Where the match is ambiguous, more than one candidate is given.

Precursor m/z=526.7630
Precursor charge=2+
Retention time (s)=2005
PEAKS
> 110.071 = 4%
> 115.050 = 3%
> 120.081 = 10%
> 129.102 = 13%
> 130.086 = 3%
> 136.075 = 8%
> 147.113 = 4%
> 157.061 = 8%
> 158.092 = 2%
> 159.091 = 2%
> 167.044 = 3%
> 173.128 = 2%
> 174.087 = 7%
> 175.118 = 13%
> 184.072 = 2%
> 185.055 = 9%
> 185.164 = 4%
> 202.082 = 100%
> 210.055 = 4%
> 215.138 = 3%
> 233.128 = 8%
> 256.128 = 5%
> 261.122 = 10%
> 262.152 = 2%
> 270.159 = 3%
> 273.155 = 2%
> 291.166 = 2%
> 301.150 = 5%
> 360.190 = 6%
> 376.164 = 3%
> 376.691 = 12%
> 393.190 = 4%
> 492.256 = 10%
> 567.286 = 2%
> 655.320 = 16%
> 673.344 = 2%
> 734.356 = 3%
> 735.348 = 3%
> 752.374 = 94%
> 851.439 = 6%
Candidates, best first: {"SNVPYVMSR": "almost certain"}
Modifications: none
Elemental formula: C45H73N13O14S
Precursor error: -0.6 ppm
Intensity explained: 81%
Cleavages seen: 7 of 8
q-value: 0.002
From protein: Acetyl-CoA acetyltransferase, mitochondrial (Acat1, Q8QZT1)
Protein positions: 154-162
Organism: Mus musculus
Stretches of unproven order: S1-N2
Peaks accounted for: 136.08 immonium Y | 158.09 y1-NH3 | 174.09 a2 | 175.12 y1 | 184.07 b2-H2O | 185.06 b2-NH3 | 202.08 b2 | 233.13 PY-CO internal | 261.12 PY internal | 262.15 y2 | 273.16 a3 | 301.15 b3 | 360.19 VPY internal | 376.16 y3-NH3 | 376.69 y6++ | 393.19 y3 | 492.26 y4 | 655.32 y5 | 734.36 y6-H2O | 735.35 y6-NH3 | 752.37 y6 | 851.44 y7

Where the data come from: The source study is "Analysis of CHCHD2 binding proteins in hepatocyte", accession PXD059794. The sample analysed here came from Mus musculus. Sample details: material: primary hepatocytes; genotype: overexpression of human CHCHD2 (adenovirus); extract: co-immunoprecipitation eluate. Proteolytic enzyme: trypsin. The experiment used Q Exactive HF as its mass spectrometer.